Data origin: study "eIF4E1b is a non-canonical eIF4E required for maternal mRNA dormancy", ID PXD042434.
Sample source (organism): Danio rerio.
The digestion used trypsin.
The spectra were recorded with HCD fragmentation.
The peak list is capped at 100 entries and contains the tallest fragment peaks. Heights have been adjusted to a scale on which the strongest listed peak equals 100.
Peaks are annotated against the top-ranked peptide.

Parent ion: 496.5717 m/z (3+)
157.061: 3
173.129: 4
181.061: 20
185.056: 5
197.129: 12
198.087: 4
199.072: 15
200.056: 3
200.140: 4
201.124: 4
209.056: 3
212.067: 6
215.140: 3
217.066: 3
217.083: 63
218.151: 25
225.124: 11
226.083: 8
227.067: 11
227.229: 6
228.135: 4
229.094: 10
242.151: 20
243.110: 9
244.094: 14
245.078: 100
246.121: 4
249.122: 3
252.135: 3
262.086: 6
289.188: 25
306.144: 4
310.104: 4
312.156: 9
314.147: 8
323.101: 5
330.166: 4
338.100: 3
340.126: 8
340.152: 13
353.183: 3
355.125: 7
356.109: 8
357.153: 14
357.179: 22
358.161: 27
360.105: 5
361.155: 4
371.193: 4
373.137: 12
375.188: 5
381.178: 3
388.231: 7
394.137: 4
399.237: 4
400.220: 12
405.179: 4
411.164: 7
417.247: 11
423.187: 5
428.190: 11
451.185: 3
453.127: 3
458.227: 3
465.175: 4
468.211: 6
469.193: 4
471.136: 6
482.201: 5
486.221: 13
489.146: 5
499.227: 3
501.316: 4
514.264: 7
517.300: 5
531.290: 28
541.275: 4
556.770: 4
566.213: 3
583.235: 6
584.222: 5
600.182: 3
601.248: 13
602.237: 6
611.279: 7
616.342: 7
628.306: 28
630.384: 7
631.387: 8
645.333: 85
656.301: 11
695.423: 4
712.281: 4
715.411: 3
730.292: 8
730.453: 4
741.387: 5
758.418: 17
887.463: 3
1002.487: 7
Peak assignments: 200.140 -> y2-H2O | 201.124 -> y2-NH3 | 217.083 -> a2 | 218.151 -> y2 | 227.067 -> b2-H2O | 228.135 -> internal IN | 229.094 -> internal NN | 242.151 -> internal LQ | 243.110 -> internal NQ | 244.094 -> internal QD | 245.078 -> b2 | 289.188 -> y3 | 314.147 -> internal NQA | 330.166 -> a3 | 340.152 -> b3-H2O | 353.183 -> internal ELQ-H2O | 355.125 -> internal QDE-H2O | 357.153 -> internal NNQ | 357.179 -> internal LQD | 358.161 -> b3 | 371.193 -> internal ELQ | 373.137 -> internal QDE | 399.237 -> y4-H2O | 400.220 -> y4-NH3 | 417.247 -> y4 | 428.190 -> internal NNQA | 458.227 -> a4 | 468.211 -> b4-H2O | 469.193 -> b4-NH3 | 486.221 -> b4 | 514.264 -> y5-NH3 | 531.290 -> y5 | 556.770 -> y10-H2O++ | 583.235 -> b5-H2O | 584.222 -> b5-NH3 | 601.248 -> b5 | 628.306 -> y6-NH3 | 645.333 -> y6 | 712.281 -> b6-H2O | 730.292 -> b6 | 741.387 -> y7-NH3 | 758.418 -> y7 | 887.463 -> y8 | 1002.487 -> y9
Peptide candidates:
#1 DELQDEINNQAAK (99%)
Modifications: none | Calculated mass: 1486.6900 Da | Intensity explained: 69% | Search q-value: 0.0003 | Taxon: Danio rerio | Precursor neutral mass: 1486.693 Da